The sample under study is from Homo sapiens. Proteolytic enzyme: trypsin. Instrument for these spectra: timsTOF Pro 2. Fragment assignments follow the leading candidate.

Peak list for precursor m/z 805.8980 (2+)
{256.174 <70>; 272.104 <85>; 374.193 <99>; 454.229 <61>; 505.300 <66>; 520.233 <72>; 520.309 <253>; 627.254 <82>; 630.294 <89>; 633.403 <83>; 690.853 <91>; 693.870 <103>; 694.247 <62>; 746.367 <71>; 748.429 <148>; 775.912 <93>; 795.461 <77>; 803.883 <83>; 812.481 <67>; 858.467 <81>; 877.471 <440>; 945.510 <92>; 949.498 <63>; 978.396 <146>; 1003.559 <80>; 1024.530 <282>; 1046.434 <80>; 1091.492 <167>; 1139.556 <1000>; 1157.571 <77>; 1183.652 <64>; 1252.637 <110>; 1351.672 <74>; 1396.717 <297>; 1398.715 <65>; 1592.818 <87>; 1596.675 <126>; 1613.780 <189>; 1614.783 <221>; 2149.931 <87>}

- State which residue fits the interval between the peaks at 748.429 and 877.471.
  Subtraction gives 129.042, which matches the residue mass of glutamate (E) (129.043).

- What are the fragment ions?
  y4: 520.309
y5 +L: 633.403
y6 +D: 748.429
y7 +E: 877.471
y8 +F: 1024.530
y9 +D: 1139.556
y10 +L: 1252.637
y12 +GS: 1396.717
b9: 978.396
b10 +L: 1091.492
b5-H2O: 454.229

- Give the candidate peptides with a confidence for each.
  {"DVGSLDFEDLPLYK": 0.99}

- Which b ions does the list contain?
  b9 and b10.

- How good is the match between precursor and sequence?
  A theoretical m/z of 805.9011 puts the error at -3.8 ppm.

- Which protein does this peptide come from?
  Lysophospholipase D GDPD3 (GDPD3, Q7L5L3), residues 99 to 112.